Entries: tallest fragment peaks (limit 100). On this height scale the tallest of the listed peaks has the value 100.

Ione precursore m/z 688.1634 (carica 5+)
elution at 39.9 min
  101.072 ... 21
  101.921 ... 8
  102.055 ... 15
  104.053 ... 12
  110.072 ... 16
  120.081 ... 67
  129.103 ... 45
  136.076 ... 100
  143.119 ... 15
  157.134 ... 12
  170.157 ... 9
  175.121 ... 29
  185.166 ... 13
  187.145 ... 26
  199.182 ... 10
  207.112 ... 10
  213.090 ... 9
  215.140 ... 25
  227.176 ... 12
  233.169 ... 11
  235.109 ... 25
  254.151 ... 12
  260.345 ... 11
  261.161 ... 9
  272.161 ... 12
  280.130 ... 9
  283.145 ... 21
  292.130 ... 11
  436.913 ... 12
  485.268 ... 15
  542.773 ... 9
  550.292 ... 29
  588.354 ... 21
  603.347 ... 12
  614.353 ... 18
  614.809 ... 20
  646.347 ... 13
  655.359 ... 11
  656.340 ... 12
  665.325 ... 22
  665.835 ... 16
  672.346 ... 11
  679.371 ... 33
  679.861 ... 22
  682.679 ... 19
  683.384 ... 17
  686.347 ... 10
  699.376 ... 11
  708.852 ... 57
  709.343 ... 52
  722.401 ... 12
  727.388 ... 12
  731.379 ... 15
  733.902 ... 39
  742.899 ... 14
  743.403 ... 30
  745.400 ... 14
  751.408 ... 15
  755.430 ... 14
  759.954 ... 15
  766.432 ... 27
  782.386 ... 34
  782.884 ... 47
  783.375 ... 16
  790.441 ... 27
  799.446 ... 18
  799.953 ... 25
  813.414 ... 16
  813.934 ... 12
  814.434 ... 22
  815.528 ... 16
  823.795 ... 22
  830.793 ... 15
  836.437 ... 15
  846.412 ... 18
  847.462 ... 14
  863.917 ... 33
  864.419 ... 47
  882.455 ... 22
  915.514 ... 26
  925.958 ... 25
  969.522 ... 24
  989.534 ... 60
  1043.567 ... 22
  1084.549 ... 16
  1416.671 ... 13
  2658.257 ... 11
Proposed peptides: {"EIKKAASELINEGTLIYFSTGSTTMYGLKDR": "90%"}
Theoretical neutral mass: 3435.7596 Da | Precursor error: +6.1 ppm | Bonds covered: 12 of 30 | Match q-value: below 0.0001 | From protein: Dissimilatory sulfite reductase D (DsrD) (SAMN02745219_00874, A0A1M6DA61) | Observed mass: 3435.781 Da
What each peak is:
a1: 102.055
imm. M: 104.053
imm. F: 120.081
imm. Y: 136.076
y1: 175.121
a2: 215.140
int. GTL-H2O: 254.151
int. GTL: 272.161
y9++: 542.773
y5: 588.354
y11++: 614.809
b12-NH3++: 655.359
y12++: 665.325
b13-H2O++: 683.384
y13++: 708.852
b14-H2O++: 733.902
b14++: 742.899
y6: 751.408
y14++: 782.386
y14++ M+1: 782.884
b15-H2O++: 790.441
b15++: 799.446
b15++ M+1: 799.953
b16-NH3++: 847.462
y15++: 863.917
y15++ M+1: 864.419
y7: 882.455
y9: 1084.549
y13: 1416.671

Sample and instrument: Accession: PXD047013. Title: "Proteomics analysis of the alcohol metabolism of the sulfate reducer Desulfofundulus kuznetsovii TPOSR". Source organism: Desulfofundulus sp. TPOSR. The protease used was trypsin. The mass spectrometer used was Orbitrap Exploris 480, with HCD as the fragmentation method.